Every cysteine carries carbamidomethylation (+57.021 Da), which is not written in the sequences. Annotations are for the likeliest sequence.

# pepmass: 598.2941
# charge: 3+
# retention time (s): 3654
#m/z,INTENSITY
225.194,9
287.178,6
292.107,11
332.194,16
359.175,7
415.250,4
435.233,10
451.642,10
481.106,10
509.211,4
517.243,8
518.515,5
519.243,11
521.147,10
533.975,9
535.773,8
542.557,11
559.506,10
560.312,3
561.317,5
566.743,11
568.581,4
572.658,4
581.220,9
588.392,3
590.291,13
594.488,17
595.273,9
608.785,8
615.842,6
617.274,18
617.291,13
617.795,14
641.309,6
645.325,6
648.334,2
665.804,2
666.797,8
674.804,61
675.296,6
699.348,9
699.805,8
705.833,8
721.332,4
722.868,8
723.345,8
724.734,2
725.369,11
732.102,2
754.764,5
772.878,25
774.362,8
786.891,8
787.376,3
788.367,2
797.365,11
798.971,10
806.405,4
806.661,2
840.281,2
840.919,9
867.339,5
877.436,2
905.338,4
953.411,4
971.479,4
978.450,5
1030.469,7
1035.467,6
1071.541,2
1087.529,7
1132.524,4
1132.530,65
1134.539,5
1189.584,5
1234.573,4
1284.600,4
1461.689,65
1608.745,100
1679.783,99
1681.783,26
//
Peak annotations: b3+ (332.194), b5+ (560.312), y11-NH3++ (608.785), y11++ (617.291), y11++ 13C (617.795), y5+ (641.309), y12-H2O++ (665.804), y12++ (674.804), y9-CH4SO+ (971.479), y8+ (978.450), y9+ (1035.467), y10+ (1132.524), b11-H2O+ (1134.539), y12-CH4SO+ (1284.600), y13+ (1461.689), y14+ (1608.745), y15+ (1679.783)
Candidate sequences:
#1 IAFLDTPGHEAFTAM[+15.9949]R, 99%
Modifications: oxidation on M15; Calculated monoisotopic mass: 1791.8614 Da; Mass error: -0.5 ppm; Bond coverage: 9 of 15; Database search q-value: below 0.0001; Protein match: Translation initiation factor IF-2 (infB, A5FJF9); Neutral mass: 1791.860 Da; Stretches of unproven order: H9-A11, F12-R16

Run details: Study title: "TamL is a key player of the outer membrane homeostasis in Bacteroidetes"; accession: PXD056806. Species of origin: Flavobacterium johnsoniae. Recorded for this sample: medium: CYE medium. Protein digestion was performed with trypsin. Which instrument? timsTOF Pro.